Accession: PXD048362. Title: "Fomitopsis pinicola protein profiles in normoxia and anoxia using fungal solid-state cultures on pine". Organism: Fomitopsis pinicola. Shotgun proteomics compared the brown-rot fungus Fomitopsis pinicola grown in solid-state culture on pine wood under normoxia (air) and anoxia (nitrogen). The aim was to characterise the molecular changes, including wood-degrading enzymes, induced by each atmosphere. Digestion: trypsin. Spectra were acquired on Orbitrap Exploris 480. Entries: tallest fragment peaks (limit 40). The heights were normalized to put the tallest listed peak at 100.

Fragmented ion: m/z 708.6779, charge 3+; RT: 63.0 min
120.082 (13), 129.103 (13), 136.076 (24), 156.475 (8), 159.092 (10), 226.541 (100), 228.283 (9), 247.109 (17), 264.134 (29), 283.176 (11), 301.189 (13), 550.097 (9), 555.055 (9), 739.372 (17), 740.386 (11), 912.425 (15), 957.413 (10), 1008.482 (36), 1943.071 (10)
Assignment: QYPGKWELNPGDGAFYGPK
Estimated confidence: low, 60%
Precursor neutral mass: 2123.012 Da
Explained peaks:
120.082 13 imm(F)
129.103 13 y1-H2O+
136.076 24 imm(Y)
156.475 8 unassigned
159.092 10 imm(W)
226.541 100 unassigned
228.283 9 unassigned
247.109 17 unassigned
264.134 29 a2+
283.176 11 y3-H2O+
301.189 13 y3+
550.097 9 unassigned
555.055 9 unassigned
739.372 17 y7+
740.386 11 unassigned
912.425 15 b16++
957.413 10 unassigned
1008.482 36 y10+
1943.071 10 unassigned